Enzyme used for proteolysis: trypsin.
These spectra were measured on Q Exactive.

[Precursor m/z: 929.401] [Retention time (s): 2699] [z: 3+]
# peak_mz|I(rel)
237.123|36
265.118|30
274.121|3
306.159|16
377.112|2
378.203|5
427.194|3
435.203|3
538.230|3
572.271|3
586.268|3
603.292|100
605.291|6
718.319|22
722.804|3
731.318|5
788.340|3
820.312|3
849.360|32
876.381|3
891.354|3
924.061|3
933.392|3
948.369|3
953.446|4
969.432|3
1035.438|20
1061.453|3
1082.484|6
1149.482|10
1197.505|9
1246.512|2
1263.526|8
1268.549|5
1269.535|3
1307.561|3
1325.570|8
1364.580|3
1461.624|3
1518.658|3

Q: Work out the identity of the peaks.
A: {"y2": 306.159, "y3": 435.203, "y5": 603.292, "y6": 718.319, "y7": 849.360, "y8": 1035.438, "y9": 1149.482, "y10": 1263.526, "y11": 1364.580, "y12": 1461.624, "y12^2": 731.318, "y13": 1518.658, "b2": 265.118, "b3": 378.203, "b4": 538.230, "b8": 953.446, "b9": 1082.484, "b10": 1197.505, "b11": 1268.549, "b12": 1325.570, "b16^2": 876.381, "y5-17": 586.268, "y12-17^2": 722.804, "b12-18": 1307.561, "a2": 237.123, "IC(cam) internal": 274.121, "C(cam)SE internal": 377.112, "PTNN internal": 427.194}

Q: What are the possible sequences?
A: TYIC(cam)SEKAEDAGPTNNWMDPAEMR (99%)

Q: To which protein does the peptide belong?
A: Phosphoenolpyruvate carboxykinase [GTP] (pckG, Q0RCJ7), residues 87 to 110.

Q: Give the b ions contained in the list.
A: b2, b3, b4, b8, b9, b10, b11, b12 and b16.